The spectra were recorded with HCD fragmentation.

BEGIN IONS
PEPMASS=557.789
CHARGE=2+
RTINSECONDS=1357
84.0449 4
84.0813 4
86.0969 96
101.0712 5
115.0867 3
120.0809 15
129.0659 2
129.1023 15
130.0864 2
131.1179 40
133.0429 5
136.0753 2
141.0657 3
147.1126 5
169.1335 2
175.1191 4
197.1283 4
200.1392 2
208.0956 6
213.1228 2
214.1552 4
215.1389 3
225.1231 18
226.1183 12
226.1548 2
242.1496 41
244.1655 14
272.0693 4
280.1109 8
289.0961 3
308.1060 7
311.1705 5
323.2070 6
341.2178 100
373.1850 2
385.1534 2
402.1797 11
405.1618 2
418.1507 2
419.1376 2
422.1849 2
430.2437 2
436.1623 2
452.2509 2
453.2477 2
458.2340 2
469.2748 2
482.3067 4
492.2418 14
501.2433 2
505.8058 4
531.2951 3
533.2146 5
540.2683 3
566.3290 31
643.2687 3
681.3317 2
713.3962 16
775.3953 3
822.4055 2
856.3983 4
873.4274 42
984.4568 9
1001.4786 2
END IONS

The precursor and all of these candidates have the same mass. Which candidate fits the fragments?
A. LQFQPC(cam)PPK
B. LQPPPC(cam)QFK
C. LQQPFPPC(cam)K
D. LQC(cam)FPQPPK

The answer is LQC(cam)FPQPPK, option D.

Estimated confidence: firm
Peak identities:
147.1126,y1
244.1655,y2
341.2178,y3
469.2748,y4
566.3290,y5
713.3962,y6
873.4274,y7
1001.4786,y8
501.2433,y8^2+
242.1496,b2
402.1797,b3
129.1023,y1-H2O
130.0864,y1-NH3
226.1548,y2-H2O
323.2070,y3-H2O
452.2509,y4-NH3
856.3983,y7-NH3
984.4568,y8-NH3
225.1231,b2-NH3
385.1534,b3-NH3
214.1552,a2
226.1183,PQ internal
280.1109,C(cam)F-CO internal
289.0961,QC(cam) internal
308.1060,C(cam)F internal
373.1850,FPQ internal
405.1618,C(cam)FP internal
436.1623,QC(cam)F internal
533.2146,QC(cam)FP internal
84.0449,Imm-Q-NH3
84.0813,Imm-K-NH3
86.0969,Imm-L/I
101.0712,Imm-Q
120.0809,Imm-F
133.0429,Imm-C(cam)